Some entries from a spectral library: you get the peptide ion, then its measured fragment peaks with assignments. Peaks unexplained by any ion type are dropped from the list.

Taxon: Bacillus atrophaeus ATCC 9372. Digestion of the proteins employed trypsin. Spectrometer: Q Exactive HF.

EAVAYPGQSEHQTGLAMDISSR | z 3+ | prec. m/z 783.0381
pk 171.113 44 <AV internal>
pk 173.092 81 <a2>
pk 175.118 33 <y1>
pk 183.075 49 <b2-H2O>
pk 201.086 211 <b2>
pk 201.121 29 <IS internal>
pk 207.113 27 <AY-CO internal>
pk 235.107 59 <AY internal>
pk 282.145 218 <b3-H2O>
pk 300.156 131 <b3>
pk 349.179 35 <y3>
pk 353.181 155 <b4-H2O>
pk 371.191 67 <b4>
pk 462.265 171 <y4>
pk 577.295 54 <y5>
pk 636.275 75 <PGQSEH internal>
pk 708.332 67 <y6>
pk 766.361 34 <y14 2+>
pk 779.374 103 <y7>
pk 858.894 86 <y16 2+>
pk 892.452 40 <y8>
pk 898.425 78 <y17-H2O 2+>
pk 907.427 1000 <y17 2+>
pk 949.473 104 <y9>
pk 979.943 30 <y18-H2O 2+>
pk 980.460 32 <y18-NH3 2+>
pk 988.958 162 <y18 2+>
pk 1024.463 98 <y19 2+>
pk 1050.524 151 <y10>
pk 1315.629 76 <y12>
pk 1444.659 28 <y13>
pk 1531.705 32 <y14>
Confidence: 99%

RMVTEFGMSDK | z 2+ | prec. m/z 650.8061
pk 101.107 71 <Imm-K>
pk 102.055 73 <Imm-E>
pk 104.053 365 <Imm-M>
pk 120.081 104 <Imm-F>
pk 129.102 685 <y1-H2O>
pk 130.086 464 <y1-NH3>
pk 147.112 1000 <y1>
pk 244.130 79 <y2-H2O>
pk 262.139 516 <y2>
pk 349.171 654 <y3>
pk 480.211 113 <y4>
pk 537.231 244 <y5>
pk 589.315 102 <a5>
pk 599.297 77 <b5-H2O>
pk 617.307 486 <b5>
pk 641.797 348 <parent-H2O 2+>
pk 642.291 551 <parent-NH3 2+>
pk 684.301 199 <y6>
pk 764.377 276 <b6>
pk 821.399 542 <b7>
pk 914.388 86 <y8>
pk 924.441 462 <a8>
pk 952.434 541 <b8>
pk 1011.475 215 <a9>
pk 1021.444 71 <b9-H2O>
pk 1039.456 275 <b9>
pk 1144.506 64 <y10>
pk 1154.491 680 <b10>
Confidence: 99%